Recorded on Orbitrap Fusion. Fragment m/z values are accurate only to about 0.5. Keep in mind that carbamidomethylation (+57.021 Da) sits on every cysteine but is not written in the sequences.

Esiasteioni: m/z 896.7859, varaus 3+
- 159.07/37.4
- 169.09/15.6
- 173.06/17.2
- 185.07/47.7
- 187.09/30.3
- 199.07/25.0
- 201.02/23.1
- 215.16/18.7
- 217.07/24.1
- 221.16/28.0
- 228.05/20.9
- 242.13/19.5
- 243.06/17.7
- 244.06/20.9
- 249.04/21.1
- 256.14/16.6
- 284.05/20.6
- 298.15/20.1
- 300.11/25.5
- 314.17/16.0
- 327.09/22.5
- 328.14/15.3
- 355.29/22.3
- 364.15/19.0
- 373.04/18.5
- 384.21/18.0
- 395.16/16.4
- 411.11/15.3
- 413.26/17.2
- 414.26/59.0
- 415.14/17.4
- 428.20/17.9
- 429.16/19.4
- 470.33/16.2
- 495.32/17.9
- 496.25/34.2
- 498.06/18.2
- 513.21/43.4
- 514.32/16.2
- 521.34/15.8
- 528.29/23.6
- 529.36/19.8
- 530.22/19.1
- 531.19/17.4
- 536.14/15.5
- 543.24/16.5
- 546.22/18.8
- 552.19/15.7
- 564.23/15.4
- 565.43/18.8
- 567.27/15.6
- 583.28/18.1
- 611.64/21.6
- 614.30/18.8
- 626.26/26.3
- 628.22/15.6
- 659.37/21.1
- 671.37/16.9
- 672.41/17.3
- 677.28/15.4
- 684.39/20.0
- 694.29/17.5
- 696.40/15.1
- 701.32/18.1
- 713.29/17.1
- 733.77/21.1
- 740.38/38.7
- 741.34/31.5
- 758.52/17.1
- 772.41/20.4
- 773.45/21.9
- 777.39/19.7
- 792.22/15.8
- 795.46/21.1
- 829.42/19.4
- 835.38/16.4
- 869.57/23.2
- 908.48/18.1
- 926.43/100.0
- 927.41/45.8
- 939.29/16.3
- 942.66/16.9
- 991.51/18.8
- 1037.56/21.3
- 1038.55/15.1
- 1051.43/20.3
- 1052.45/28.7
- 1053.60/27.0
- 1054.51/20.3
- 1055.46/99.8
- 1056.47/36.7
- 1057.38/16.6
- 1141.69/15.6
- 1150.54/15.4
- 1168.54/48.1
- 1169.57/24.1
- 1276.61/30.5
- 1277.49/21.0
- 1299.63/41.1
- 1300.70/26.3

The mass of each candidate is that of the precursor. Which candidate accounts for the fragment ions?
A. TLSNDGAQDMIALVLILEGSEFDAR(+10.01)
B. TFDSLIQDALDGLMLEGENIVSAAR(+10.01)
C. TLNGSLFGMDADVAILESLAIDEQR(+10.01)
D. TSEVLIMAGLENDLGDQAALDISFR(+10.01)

TFDSLIQDALDGLMLEGENIVSAAR(+10.01), listed as B. Matching the b and y ions to the spectrum gives 7 for A, 21 for B, 9 for C and 3 for D.

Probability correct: 99%
Identified fragments:
y9	926.43
y10	1055.46
y4	414.26
y11	1168.54
y1	185.07
y9 isotope	927.41
y5	513.21
y12	1299.63
y7	740.38
y10 isotope	1056.47
y5-NH3 or b9^2+	496.25
b12	1276.61
y12 isotope	1300.70
y6	626.26
y11 isotope	1169.57
y3	327.09
b2	249.04
b12 isotope	1277.49
a7	777.39
b3	364.15
b9	991.51
b5-H2O	546.22
y4 isotope	415.14
y18^2+	942.66
y2	256.14
y5 isotope	514.32
b6	677.28
b5	564.23
y11-H2O	1150.54